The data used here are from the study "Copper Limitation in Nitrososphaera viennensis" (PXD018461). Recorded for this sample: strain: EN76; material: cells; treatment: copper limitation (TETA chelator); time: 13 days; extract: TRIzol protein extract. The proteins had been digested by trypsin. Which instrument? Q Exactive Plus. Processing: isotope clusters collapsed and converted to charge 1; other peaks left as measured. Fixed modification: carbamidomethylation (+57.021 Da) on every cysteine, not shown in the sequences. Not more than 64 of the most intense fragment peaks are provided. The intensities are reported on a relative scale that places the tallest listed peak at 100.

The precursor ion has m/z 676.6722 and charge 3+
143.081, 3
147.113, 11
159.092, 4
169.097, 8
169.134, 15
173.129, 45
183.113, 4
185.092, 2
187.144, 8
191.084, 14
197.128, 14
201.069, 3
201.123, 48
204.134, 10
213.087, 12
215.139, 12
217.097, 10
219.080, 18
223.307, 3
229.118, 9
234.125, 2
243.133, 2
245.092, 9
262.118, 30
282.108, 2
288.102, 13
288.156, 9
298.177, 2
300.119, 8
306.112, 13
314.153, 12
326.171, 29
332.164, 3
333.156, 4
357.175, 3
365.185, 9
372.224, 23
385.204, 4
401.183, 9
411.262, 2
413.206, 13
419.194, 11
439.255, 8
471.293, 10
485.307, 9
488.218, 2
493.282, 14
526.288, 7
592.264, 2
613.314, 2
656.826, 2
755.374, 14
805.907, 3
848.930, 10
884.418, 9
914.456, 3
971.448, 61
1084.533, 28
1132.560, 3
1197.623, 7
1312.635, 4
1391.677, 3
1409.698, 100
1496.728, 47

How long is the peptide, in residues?
18 residues.

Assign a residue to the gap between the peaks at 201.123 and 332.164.
Gap of 131.041 observed, consistent with residue mass 131.040 for methionine (M).

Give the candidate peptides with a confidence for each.
ISMSLSPDLLSEFDKSMK [99%]

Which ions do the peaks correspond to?
y(1) 147.113, y(3) 365.185, y(4) 493.282, y(6) 755.374, y(7) 884.418, y(8) 971.448, y(9) 1084.533, y(10) 1197.623, y(11) 1312.635, y(11)++ 656.826, y(12) 1409.698, y(13) 1496.728, y(15)++ 848.930, y(16)++ 914.456, b(2) 201.123, b(3) 332.164, b(4) 419.194, y(12)-H2O 1391.677, b(2)-H2O 183.113, b(3)-H2O 314.153, b(4)-H2O 401.183, a(2) 173.129, internal-SP 185.092, internal-SM-CO 191.084, internal-SM-H2O 201.069, internal-PD 213.087, internal-SM 219.080, internal-DL 229.118, internal-SPD-H2O 282.108, internal-SMS-H2O 288.102, internal-SLS 288.156, internal-LSP 298.177, internal-SPD 300.119, internal-SMS 306.112, internal-PDL 326.171, internal-LSPD 413.206, internal-PDLL 439.255, internal-PDLLS 526.288

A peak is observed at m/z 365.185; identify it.
m/z 365.185 = y(3); the last 3 residues (SMK), charge 1+.

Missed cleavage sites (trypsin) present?
1, on the C-terminal side of K15.

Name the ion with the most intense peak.
The ion y(12) accounts for m/z 1409.698: the last 12 residues (PDLLSEFDKSMK), charge 1+.